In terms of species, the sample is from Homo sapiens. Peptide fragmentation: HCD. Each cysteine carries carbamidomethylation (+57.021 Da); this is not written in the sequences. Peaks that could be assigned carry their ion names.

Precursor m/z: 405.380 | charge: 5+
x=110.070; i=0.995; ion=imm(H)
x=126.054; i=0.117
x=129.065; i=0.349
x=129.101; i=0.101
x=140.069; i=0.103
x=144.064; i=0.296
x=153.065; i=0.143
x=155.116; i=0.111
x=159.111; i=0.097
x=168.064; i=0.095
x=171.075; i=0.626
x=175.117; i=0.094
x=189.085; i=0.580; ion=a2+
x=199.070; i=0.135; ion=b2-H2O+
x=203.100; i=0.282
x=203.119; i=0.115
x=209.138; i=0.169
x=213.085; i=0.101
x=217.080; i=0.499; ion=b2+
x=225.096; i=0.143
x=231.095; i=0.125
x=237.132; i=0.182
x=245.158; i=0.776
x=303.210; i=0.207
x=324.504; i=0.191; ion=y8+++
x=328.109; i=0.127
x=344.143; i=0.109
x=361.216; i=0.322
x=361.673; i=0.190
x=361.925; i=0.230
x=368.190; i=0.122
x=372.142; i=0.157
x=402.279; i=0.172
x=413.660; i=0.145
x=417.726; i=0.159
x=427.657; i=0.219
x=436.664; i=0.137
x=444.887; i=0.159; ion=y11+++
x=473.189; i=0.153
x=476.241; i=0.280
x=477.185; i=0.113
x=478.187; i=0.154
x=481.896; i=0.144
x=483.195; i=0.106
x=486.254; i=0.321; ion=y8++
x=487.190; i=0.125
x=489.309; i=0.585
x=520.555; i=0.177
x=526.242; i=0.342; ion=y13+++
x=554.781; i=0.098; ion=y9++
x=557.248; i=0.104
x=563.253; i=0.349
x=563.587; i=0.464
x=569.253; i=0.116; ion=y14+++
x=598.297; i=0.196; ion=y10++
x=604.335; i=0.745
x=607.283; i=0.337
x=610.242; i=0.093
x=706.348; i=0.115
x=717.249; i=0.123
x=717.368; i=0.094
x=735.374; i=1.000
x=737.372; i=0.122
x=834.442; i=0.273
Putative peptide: TDTEDEHSHHVMDSVRQ
Reliability: 90%
Bond coverage: 7 of 16 | Protein match: Tetratricopeptide repeat protein 5 (TTC5, Q8N0Z6) | Taxon: Homo sapiens | Observed mass: 2021.864 Da